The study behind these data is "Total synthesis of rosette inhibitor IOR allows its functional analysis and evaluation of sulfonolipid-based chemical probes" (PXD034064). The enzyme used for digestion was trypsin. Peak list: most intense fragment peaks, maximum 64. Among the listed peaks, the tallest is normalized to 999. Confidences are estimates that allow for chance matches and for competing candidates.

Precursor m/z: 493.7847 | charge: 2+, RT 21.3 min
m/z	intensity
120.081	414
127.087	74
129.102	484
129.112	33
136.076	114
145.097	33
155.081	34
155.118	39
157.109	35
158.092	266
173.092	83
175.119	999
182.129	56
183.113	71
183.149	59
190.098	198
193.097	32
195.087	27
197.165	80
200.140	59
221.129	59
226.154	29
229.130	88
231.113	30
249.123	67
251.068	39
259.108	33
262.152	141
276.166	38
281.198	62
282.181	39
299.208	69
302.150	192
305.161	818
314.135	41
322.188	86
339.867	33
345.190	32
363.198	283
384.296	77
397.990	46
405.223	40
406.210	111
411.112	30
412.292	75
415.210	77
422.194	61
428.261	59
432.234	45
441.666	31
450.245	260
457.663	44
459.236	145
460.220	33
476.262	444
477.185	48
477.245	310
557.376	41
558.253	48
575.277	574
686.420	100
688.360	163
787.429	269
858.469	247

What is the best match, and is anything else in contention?
KAVIPDTSR (firm)

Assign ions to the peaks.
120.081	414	unassigned
127.087	74	unassigned
129.102	484	unassigned
129.112	33	imm R
136.076	114	unassigned
145.097	33	unassigned
155.081	34	unassigned
155.118	39	unassigned
157.109	35	y1-H2O
158.092	266	y1-NH3
173.092	83	unassigned
175.119	999	y1
182.129	56	b2-H2O
183.113	71	b2-NH3
183.149	59	unassigned
190.098	198	unassigned
193.097	32	unassigned
195.087	27	unassigned
197.165	80	unassigned
200.140	59	b2
221.129	59	unassigned
226.154	29	unassigned
229.130	88	unassigned
231.113	30	unassigned
249.123	67	unassigned
251.068	39	unassigned
259.108	33	unassigned
262.152	141	y2
276.166	38	unassigned
281.198	62	b3-H2O
282.181	39	b3-NH3
299.208	69	b3
302.150	192	unassigned
305.161	818	unassigned
314.135	41	internal PDT
322.188	86	unassigned
339.867	33	unassigned
345.190	32	y3-H2O
363.198	283	y3
384.296	77	a4
397.990	46	unassigned
405.223	40	unassigned
406.210	111	unassigned
411.112	30	unassigned
412.292	75	b4
415.210	77	unassigned
422.194	61	unassigned
428.261	59	unassigned
432.234	45	unassigned
441.666	31	unassigned
450.245	260	unassigned
457.663	44	unassigned
459.236	145	unassigned
460.220	33	y4-H2O
476.262	444	unassigned
477.185	48	unassigned
477.245	310	unassigned
557.376	41	unassigned
558.253	48	y5-NH3
575.277	574	y5
686.420	100	unassigned
688.360	163	y6
787.429	269	y7
858.469	247	y8

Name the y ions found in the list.
y1, y2, y3, y5, y6, y7 and y8.